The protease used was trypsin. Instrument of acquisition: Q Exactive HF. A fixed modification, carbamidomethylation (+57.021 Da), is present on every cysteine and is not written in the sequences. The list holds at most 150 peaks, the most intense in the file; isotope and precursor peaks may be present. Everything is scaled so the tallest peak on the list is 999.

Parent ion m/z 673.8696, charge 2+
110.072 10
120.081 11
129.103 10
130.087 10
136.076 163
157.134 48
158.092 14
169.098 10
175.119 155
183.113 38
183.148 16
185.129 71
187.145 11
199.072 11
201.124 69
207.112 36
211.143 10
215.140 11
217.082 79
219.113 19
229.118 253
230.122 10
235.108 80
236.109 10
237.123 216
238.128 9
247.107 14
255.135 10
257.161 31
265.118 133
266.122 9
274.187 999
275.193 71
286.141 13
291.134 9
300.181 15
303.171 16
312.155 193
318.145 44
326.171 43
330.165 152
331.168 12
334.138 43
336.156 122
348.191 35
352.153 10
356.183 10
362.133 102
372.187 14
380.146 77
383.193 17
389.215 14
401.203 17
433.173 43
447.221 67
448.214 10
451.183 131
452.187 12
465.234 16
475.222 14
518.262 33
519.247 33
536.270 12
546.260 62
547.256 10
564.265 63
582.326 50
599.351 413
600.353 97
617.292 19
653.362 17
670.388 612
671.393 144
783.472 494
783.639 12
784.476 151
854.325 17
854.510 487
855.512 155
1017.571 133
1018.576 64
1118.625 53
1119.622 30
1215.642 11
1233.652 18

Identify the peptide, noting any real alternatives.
{"LDTYAIAPIDVR": "confident, 99%"}

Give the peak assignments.
175.119: y1
274.187: y2
389.215: y3
599.351: y5
670.388: y6
783.472: y7
854.510: y8
1017.571: y9
1118.625: y10
1233.652: y11
229.118: b2
330.165: b3
564.265: b5
158.092: y1-NH3
257.161: y2-NH3
372.187: y3-NH3
582.326: y5-NH3
653.362: y6-NH3
1215.642: y11-H2O
312.155: b3-H2O
475.222: b4-H2O
546.260: b5-H2O
201.124: a2
536.270: a5
157.134: internal-AI-CO
169.098: internal-AP
183.148: internal-PI-CO
185.129: internal-AI
199.072: internal-DT-H2O
207.112: internal-YA-CO
211.143: internal-PI
217.082: internal-DT
235.108: internal-YA
237.123: internal-TY-CO
247.107: internal-TY-H2O
265.118: internal-TY
318.145: internal-TYA-H2O
326.171: internal-PID
336.156: internal-TYA
348.191: internal-YAI
362.133: internal-DTY-H2O
380.146: internal-DTY
451.183: internal-DTYA
136.076: immonium Y
230.122: b2 M+1
236.109: internal-YA M+1
238.128: internal-TY-CO M+1
266.122: internal-TY M+1
275.193: y2 M+1
331.168: b3 M+1
452.187: internal-DTYA M+1
600.353: y5 M+1
671.393: y6 M+1
784.476: y7 M+1
855.512: y8 M+1
1018.576: y9 M+1
1119.622: y10 M+1

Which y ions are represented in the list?
y1, y2, y3, y5, y6, y7, y8, y9, y10 and y11.

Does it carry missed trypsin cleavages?
No.

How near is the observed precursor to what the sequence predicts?
The calculated m/z is 673.8694, so the error is +0.4 ppm.